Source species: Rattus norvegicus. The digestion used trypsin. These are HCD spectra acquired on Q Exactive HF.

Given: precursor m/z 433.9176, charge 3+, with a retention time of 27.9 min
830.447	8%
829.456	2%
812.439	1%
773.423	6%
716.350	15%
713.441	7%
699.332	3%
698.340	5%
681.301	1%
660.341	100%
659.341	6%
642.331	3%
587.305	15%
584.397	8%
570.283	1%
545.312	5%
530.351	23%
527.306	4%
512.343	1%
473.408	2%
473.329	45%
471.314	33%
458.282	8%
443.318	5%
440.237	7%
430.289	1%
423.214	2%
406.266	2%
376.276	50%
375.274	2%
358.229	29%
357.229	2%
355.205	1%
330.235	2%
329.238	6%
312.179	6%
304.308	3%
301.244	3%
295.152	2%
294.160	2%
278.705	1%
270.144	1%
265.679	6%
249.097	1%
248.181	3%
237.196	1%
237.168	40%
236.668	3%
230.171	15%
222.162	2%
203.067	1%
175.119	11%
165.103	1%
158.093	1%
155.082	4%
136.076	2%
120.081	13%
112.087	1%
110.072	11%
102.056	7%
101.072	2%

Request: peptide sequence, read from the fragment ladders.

The precursor appears at m/z 433.9176 with charge 3+; its neutral mass is 1298.731 Da.

The y series goes from the C-terminus, and its starting value is water plus a proton (19.018):
y1 175.119: +156.101 = R
y2 312.179: +137.060 = H
y3 440.237: +128.058 = Q
y4 587.305: +147.068 = F
y5 716.350: +129.045 = E
Remainder from the last y ion to MH+: 583.39 = an unresolved gap

b ions read from the N-terminal end; the starting point is a proton (1.007):
b1 358.229: +357.222 = Q with the terminal +229.16
b2 471.314: +113.085 = L/I
b3 584.397: +113.083 = L/I
b4 713.441: +129.044 = E

[TMT6plex]-QLIEFQHR is the matched peptide, and its calculated mass is 1298.730 Da. Note that the steps do not separate L from I.

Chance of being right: 99%
Peak annotations: 175.119 -> y1 | 312.179 -> y2 | 440.237 -> y3 | 587.305 -> y4 | 294.160 -> y4++ | 716.350 -> y5 | 358.229 -> b1 | 471.314 -> b2 | 584.397 -> b3 | 713.441 -> b4 | 158.093 -> y1-NH3 | 295.152 -> y2-NH3 | 423.214 -> y3-NH3 | 570.283 -> y4-NH3 | 698.340 -> y5-H2O | 330.235 -> a1 | 443.318 -> a2 | 101.072 -> imm Q | 102.056 -> imm E | 110.072 -> imm H | 112.087 -> imm R-NH3 | 120.081 -> imm F | 230.171 -> intact tag